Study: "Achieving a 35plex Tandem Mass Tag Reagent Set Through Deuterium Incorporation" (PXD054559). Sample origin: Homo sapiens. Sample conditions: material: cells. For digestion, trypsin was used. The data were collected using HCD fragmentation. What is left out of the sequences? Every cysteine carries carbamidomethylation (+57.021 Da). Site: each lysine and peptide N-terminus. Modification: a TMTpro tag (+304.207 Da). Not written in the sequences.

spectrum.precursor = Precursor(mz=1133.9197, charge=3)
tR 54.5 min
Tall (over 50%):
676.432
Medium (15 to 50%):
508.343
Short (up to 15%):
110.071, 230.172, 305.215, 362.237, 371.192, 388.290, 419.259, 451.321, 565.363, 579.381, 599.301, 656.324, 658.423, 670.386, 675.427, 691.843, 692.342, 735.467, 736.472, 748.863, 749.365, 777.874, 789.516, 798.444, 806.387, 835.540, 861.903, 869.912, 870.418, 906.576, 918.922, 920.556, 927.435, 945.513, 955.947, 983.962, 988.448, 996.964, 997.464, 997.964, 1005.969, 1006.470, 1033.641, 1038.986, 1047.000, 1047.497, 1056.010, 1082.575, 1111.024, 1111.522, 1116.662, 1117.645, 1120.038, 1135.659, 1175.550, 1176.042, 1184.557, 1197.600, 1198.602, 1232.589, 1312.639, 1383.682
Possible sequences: {"GGPPGQFHDNANGGQNGTVQEIMIPAGK": "secure, 99%"}
PTMs: only the fixed ones | Intensity explained: 73% | Cleavages seen: 19 of 27 | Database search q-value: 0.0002
What each peak is: Imm-H = 110.071, whole tag = 305.215, b1 = 362.237, int(QEI) = 371.192, b2 = 419.259, y1 = 451.321, y2 = 508.343, y3 = 579.381, b9²⁺ = 599.301, b10²⁺ = 656.324, y4-H2O = 658.423, b5 = 670.386, y4 = 676.432, b11²⁺ = 691.843, b11²⁺+i = 692.342, b12²⁺ = 748.863, b12²⁺+i = 749.365, y5 = 789.516, b6 = 798.444, b15²⁺ = 869.912, b15²⁺+i = 870.418, y6 = 920.556, b7 = 945.513, b18-H2O²⁺ = 996.964, b18-NH3²⁺ = 997.464, b18-NH3²⁺+i = 997.964, b18²⁺ = 1005.969, b18²⁺+i = 1006.470, y7 = 1033.641, b19-NH3²⁺ = 1047.000, b19-NH3²⁺+i = 1047.497, b8 = 1082.575, b20-NH3²⁺ = 1111.024, b20-NH3²⁺+i = 1111.522, b21-NH3²⁺ = 1175.550, b21-NH3²⁺+i = 1176.042, b9 = 1197.600, b9+i = 1198.602